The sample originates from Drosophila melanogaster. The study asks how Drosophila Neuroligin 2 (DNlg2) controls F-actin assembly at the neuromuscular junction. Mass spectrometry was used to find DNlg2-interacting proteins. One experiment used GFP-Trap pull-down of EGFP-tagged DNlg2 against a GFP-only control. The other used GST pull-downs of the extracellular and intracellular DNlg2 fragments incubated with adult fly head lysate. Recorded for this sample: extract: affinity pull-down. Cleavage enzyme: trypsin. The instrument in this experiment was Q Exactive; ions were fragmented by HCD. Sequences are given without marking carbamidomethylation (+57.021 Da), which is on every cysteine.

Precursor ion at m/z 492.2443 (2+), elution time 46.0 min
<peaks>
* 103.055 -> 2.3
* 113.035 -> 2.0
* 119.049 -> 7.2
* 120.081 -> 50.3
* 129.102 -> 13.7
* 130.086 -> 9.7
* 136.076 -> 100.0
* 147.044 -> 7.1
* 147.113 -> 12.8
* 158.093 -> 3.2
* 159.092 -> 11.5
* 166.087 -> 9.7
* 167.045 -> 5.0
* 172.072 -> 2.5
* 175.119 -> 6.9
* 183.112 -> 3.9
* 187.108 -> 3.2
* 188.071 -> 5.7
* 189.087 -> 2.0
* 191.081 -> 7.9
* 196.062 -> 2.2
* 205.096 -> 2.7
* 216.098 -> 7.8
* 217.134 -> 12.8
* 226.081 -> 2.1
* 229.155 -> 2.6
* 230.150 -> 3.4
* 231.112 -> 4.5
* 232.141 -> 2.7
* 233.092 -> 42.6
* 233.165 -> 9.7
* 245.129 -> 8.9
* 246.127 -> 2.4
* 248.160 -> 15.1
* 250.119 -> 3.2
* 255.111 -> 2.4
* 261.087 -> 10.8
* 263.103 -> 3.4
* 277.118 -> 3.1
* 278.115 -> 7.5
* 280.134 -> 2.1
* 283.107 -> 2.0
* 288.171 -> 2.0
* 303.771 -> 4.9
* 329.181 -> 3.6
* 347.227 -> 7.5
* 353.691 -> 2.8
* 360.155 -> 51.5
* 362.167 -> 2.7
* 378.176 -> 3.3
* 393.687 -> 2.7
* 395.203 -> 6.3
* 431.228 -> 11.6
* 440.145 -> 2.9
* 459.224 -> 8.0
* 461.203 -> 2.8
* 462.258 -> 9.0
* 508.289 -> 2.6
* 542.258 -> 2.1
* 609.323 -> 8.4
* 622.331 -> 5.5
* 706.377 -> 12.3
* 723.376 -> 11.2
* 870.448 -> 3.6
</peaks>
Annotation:
147.11	y1 +K
248.16	y2 +T
347.23	y3 +V
462.26	y4 +D
609.32	y5 +F
706.38	y6 +P
353.69	y6(2+)
278.12	b2 +YN
129.10	y1-H2O
130.09	y1-NH3
230.15	y2-H2O
261.09	b2-NH3
250.12	a2
217.13	internal-PF-CO
245.13	internal-PF
263.10	internal-FD
360.16	internal-PFD
459.22	internal-PFDV
120.08	immonium F
136.08	immonium Y
Best hit: YNPFDVTK (prob. 99%)
Formula: C46H66N10O14
Calculated monoisotopic mass: 982.4760 Da
Mass error: -2.0 ppm
Cleavages seen: 6 of 7
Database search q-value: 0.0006
Source protein: Catalase (Cat, P17336)
Taxon: Drosophila melanogaster
Neutral mass: 982.474 Da
Residues whose order the peaks leave open: Y1-N2